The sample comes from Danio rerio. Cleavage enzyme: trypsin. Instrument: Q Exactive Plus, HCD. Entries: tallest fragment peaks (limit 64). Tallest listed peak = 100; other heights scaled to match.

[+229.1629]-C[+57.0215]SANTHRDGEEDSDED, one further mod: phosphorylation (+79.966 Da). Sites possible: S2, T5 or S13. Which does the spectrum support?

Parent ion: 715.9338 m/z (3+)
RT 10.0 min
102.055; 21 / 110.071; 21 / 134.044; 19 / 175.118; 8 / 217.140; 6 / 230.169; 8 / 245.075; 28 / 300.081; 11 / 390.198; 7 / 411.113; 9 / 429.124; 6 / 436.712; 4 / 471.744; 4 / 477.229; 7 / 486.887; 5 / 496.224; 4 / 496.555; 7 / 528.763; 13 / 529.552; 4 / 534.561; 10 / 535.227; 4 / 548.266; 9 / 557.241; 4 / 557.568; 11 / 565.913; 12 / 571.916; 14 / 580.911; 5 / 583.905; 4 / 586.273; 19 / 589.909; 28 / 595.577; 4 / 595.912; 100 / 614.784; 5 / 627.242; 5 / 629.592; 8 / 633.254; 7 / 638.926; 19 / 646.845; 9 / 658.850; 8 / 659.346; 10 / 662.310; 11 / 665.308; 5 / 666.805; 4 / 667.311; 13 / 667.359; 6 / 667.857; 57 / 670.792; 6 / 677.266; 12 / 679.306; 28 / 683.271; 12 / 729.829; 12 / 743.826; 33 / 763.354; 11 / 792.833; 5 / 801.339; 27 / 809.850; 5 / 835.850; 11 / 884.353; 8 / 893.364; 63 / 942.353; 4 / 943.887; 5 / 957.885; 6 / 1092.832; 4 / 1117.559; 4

Judged by b10 2+ at 679.306, b11 2+ at 743.826 and b12 2+ at 801.339, the fit is to S13 and not to T5. It is S13, and not S2, that fits b10 2+ at 679.306, b11 2+ at 743.826 and b12 2+ at 801.339. The modification is placed on S13, which gives [+229.1629]-C[+57.0215]SANTHRDGEEDS[+79.9663]DED.

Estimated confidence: 0.99
Assigned peaks:
- 893.364: b14-H3PO4 2+
- 743.826: b11 2+
- 245.075: y2-H2O
- 679.306: b10 2+
- 801.339: b12 2+
- 102.055: imm. E
- 110.071: imm. H
- 134.044: y1
- 586.273: b8 2+
- 528.763: b7 2+
- 683.271: parent-H3PO4 3+
- 662.310: b4
- 835.850: b13-H3PO4 2+
- 763.354: b5
- 548.266: b3
- 230.169: whole tag
- 477.229: b2
- 390.198: b1
- 670.792: b10-NH3 2+
- 957.885: b15-H3PO4 2+
- 614.784: b9 2+
- 792.833: b12-NH3 2+
- 942.353: b14 2+